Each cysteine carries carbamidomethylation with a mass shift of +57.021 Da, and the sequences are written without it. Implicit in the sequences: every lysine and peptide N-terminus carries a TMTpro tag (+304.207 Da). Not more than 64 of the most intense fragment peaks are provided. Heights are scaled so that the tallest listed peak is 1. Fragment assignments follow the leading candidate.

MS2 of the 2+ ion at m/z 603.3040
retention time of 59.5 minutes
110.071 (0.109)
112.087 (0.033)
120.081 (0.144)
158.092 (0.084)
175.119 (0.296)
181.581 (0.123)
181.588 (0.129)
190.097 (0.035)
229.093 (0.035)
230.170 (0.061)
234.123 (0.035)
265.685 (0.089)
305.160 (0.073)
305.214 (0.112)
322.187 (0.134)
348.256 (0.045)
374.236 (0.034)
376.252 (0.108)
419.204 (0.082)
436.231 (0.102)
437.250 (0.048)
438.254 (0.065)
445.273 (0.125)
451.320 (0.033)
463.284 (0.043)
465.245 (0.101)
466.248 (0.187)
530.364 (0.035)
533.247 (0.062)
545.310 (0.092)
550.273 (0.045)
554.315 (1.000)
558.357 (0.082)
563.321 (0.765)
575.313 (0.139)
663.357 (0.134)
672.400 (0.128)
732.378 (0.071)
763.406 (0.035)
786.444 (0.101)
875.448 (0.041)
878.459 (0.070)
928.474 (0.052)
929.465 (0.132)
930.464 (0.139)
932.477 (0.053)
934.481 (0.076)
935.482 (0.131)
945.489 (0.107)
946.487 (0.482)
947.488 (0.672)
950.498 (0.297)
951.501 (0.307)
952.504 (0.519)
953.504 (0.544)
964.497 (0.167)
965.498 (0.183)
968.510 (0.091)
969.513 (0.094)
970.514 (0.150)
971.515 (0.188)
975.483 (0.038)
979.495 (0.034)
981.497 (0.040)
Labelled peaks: 175.119 y1 +R, 322.187 y2 +F, 436.231 y3 +N, 550.273 y4 +N, 663.357 y5 +I, 376.252 b1 +A, 158.092 y1-NH3, 305.160 y2-NH3, 419.204 y3-NH3, 533.247 y4-NH3, 732.378 y6-H3PO4, 445.273 b2-H3PO4, 558.357 b3-H3PO4, 672.400 b4-H3PO4, 786.444 b5-H3PO4, 348.256 a1, 554.315 p-H3PO4++, 112.087 immonium R-NH3, 120.081 immonium F, 305.214 cleaved tag
Proposed peptide: AS(ph)INNFR
Reliability: leaning
Lower-ranked matches: AS(ph)LNNFR [doubtful]
I/L variants: identical fragment masses.

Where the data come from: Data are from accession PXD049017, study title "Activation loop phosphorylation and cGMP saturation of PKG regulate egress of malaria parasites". Organism of origin: Plasmodium falciparum 3D7. Experimental condition: strain: 3D7; material: schizonts; treatment: compound 2 for 2 h then washout for 15 min; extract: phosphopeptides (SMOAC TiO2 and Fe-NTA), high pH reversed-phase fraction; tmt mix: PKG-GFP control, pkg T695A and pkg T695E lines (rapamycin treated), 3 biological x 2 technical replicates; fraction: 4. Digested with trypsin. MS instrument: Orbitrap Eclipse | fragmentation: HCD.